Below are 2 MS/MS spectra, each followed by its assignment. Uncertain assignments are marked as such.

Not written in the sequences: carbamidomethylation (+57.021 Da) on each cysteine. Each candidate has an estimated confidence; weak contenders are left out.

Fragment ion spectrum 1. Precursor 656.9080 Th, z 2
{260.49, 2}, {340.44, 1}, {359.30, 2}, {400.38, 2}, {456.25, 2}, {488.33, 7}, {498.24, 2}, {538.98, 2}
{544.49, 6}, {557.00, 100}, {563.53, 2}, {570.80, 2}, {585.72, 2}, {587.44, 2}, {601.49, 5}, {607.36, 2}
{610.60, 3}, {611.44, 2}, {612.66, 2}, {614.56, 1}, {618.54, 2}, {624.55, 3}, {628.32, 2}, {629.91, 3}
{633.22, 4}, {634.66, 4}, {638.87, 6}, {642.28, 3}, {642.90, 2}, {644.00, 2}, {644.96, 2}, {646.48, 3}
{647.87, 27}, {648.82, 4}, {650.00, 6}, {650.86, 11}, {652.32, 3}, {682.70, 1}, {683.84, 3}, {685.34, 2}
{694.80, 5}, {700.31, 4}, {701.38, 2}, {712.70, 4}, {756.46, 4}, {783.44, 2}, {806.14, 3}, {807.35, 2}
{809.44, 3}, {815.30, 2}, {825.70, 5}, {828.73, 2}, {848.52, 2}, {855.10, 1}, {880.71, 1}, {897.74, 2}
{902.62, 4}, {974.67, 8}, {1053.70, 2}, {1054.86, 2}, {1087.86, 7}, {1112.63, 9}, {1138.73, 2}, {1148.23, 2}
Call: SLPLSTIIDILK
ID confidence: 50%
Runners-up: SLPLSTLIDILK (50%)
Assigned peaks, assuming the first:
{260.49, 2} (none), {340.44, 1} (none), {359.30, 2} (none), {400.38, 2} (none), {456.25, 2} (none), {488.33, 7} (y4), {498.24, 2} (none), {538.98, 2} (none)
{544.49, 6} (none), {557.00, 100} (y10++), {563.53, 2} (none), {570.80, 2} (none), {585.72, 2} (none), {587.44, 2} (none), {601.49, 5} (y5), {607.36, 2} (none)
{610.60, 3} (none), {611.44, 2} (none), {612.66, 2} (none), {614.56, 1} (none), {618.54, 2} (none), {624.55, 3} (none), {628.32, 2} (none), {629.91, 3} (none)
{633.22, 4} (none), {634.66, 4} (none), {638.87, 6} (none), {642.28, 3} (none), {642.90, 2} (none), {644.00, 2} (none), {644.96, 2} (none), {646.48, 3} (none)
{647.87, 27} (prec-H2O++), {648.82, 4} (none), {650.00, 6} (none), {650.86, 11} (none), {652.32, 3} (none), {682.70, 1} (none), {683.84, 3} (none), {685.34, 2} (none)
{694.80, 5} (none), {700.31, 4} (none), {701.38, 2} (none), {712.70, 4} (none), {756.46, 4} (none), {783.44, 2} (none), {806.14, 3} (none), {807.35, 2} (none)
{809.44, 3} (none), {815.30, 2} (none), {825.70, 5} (b8), {828.73, 2} (none), {848.52, 2} (none), {855.10, 1} (none), {880.71, 1} (none), {897.74, 2} (none)
{902.62, 4} (y8), {974.67, 8} (none), {1053.70, 2} (none), {1054.86, 2} (none), {1087.86, 7} (none), {1112.63, 9} (y10), {1138.73, 2} (none), {1148.23, 2} (none)

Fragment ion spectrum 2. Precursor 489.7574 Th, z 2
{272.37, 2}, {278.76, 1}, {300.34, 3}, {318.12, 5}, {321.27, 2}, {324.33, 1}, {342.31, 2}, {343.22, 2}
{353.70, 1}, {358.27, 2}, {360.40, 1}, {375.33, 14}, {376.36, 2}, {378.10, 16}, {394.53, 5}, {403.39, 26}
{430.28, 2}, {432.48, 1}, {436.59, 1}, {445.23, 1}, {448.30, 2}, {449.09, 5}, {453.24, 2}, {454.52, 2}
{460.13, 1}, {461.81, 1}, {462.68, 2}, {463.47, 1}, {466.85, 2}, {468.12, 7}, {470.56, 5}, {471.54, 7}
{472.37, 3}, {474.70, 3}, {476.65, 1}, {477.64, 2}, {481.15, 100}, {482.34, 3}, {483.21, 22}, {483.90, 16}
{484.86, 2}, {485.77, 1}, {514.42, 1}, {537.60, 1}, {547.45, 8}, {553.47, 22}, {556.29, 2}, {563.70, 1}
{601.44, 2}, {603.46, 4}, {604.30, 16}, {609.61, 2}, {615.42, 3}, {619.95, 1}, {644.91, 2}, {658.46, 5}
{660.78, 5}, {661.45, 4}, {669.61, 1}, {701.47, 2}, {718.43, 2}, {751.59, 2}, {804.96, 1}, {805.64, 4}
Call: (ac)-MFGIIGGNK
ID confidence: 75%
Runners-up: (ac)-MFGILGGNK (25%)
Assigned peaks, assuming the first:
{272.37, 2} (none), {278.76, 1} (none), {300.34, 3} (none), {318.12, 5} (y3), {321.27, 2} (b2), {324.33, 1} (none), {342.31, 2} (none), {343.22, 2} (none)
{353.70, 1} (none), {358.27, 2} (y4-NH3), {360.40, 1} (none), {375.33, 14} (y4), {376.36, 2} (y4 isotope), {378.10, 16} (b3), {394.53, 5} (none), {403.39, 26} (y8++)
{430.28, 2} (none), {432.48, 1} (none), {436.59, 1} (none), {445.23, 1} (none), {448.30, 2} (none), {449.09, 5} (none), {453.24, 2} (none), {454.52, 2} (none)
{460.13, 1} (none), {461.81, 1} (none), {462.68, 2} (none), {463.47, 1} (none), {466.85, 2} (none), {468.12, 7} (none), {470.56, 5} (none), {471.54, 7} (none)
{472.37, 3} (none), {474.70, 3} (none), {476.65, 1} (none), {477.64, 2} (none), {481.15, 100} (prec-H2O++), {482.34, 3} (none), {483.21, 22} (none), {483.90, 16} (none)
{484.86, 2} (none), {485.77, 1} (none), {514.42, 1} (none), {537.60, 1} (none), {547.45, 8} (none), {553.47, 22} (none), {556.29, 2} (none), {563.70, 1} (none)
{601.44, 2} (none), {603.46, 4} (none), {604.30, 16} (b5), {609.61, 2} (none), {615.42, 3} (none), {619.95, 1} (none), {644.91, 2} (none), {658.46, 5} (y7)
{660.78, 5} (none), {661.45, 4} (b6), {669.61, 1} (none), {701.47, 2} (none), {718.43, 2} (none), {751.59, 2} (none), {804.96, 1} (none), {805.64, 4} (y8)

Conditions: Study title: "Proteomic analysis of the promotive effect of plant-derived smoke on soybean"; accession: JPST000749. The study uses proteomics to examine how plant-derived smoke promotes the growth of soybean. Experimental condition: organism: Glycine max (soybean). The proteins underwent trypsin digestion. The spectra were recorded on LTQ Orbitrap. Low-resolution MS/MS; allow 0.5 m/z on fragment masses.